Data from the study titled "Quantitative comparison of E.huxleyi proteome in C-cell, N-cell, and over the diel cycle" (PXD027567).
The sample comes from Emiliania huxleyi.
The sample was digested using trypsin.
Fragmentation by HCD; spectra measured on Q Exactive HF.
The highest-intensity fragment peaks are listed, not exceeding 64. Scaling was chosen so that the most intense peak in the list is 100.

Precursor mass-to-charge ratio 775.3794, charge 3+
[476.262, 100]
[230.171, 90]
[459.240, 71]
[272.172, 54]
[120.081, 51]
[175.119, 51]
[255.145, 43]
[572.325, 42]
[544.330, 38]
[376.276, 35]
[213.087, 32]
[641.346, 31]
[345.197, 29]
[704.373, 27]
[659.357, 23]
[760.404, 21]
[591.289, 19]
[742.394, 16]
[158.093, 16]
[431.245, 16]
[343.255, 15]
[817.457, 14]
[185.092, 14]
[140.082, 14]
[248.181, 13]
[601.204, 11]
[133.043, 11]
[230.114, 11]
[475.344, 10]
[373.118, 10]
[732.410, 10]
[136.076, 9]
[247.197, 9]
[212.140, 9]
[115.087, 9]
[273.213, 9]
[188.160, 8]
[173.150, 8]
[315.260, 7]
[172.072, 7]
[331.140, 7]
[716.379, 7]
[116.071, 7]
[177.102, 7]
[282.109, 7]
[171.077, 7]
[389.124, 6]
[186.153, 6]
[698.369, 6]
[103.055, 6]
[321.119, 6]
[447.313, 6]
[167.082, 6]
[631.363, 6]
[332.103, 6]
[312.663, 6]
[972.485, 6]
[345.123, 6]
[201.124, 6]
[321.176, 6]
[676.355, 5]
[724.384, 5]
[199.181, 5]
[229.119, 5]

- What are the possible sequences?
  [TMT6plex]-DNISTPDC[Carbamidomethyl]GNGFILDGFPR [high, 99%]

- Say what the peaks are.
  y4+ 476.262
whole tag 230.171
b2+ 459.240
y2+ 272.172
immonium F 120.081
y1+ 175.119
y2-NH3+ 255.145
b3+ 572.325
a3+ 544.330
int(PD) 213.087
b4-H2O+ 641.346
b1+ 345.197
y6+ 704.373
b4+ 659.357
b5+ 760.404
y5+ 591.289
b5-H2O+ 742.394
y1-NH3+ 158.093
a2+ 431.245
y7+ 817.457
int(PD-CO) 185.092
int(PDC[Carbamidomethyl]GNG) 601.204
immonium C(cam) 133.043
int(PDC[Carbamidomethyl]) 373.118
a5+ 732.410
int(GN) 172.072
int(C[Carbamidomethyl]GNG) 389.124
a4+ 631.363
int(C[Carbamidomethyl]GN) 332.103
b7+ 972.485
int(IS) 201.124
int(LD) 229.119

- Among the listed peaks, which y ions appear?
  y1, y2, y4, y5, y6 and y7.

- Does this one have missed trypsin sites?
  There are none.

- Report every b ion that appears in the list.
  b1, b2, b3, b4, b5 and b7.